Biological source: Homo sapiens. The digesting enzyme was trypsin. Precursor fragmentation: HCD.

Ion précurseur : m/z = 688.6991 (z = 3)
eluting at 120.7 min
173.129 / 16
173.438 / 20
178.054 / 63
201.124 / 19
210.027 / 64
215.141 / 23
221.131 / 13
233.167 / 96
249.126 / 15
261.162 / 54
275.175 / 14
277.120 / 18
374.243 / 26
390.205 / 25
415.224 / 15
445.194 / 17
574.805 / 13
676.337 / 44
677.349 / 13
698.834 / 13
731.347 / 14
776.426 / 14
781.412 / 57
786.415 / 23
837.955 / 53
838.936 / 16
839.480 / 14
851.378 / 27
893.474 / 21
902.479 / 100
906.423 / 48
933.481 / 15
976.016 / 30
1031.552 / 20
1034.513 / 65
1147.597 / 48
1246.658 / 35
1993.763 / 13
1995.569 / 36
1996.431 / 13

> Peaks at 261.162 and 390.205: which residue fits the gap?
The distance between the peaks is 129.043, which fits the residue mass of glutamate (E), 129.043.

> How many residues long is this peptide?
Residues: 19.

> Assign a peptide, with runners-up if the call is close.
LFEISDIVIKDSNTDVGAK [near certain, 98%]

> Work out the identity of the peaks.
y17++ = 902.479; a2+ = 233.167; y10+ = 1034.513; y15++ = 781.412; b2+ = 261.162; y16++ = 837.955; y9+ = 906.423; y11+ = 1147.597; y18++ = 976.016; y4+ = 374.243; b3+ = 390.205; y17-H2O++ = 893.474; y2-NH3+ = 201.124; internal FE = 277.120; internal EISD = 445.194; internal SDIV = 415.224; internal FE-CO = 249.126; y3+ = 275.175

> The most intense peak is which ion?
That's y17++ at m/z 902.479, in other words the last 17 residues (EISDIVIKDSNTDVGAK), charge 2+.

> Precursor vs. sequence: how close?
Calculated m/z: 688.7002; error: -1.5 ppm.

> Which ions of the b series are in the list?
b2 and b3.

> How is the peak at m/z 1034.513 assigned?
You are looking at y10+ at m/z 1034.513, which corresponds to the last 10 residues (KDSNTDVGAK), charge 1+.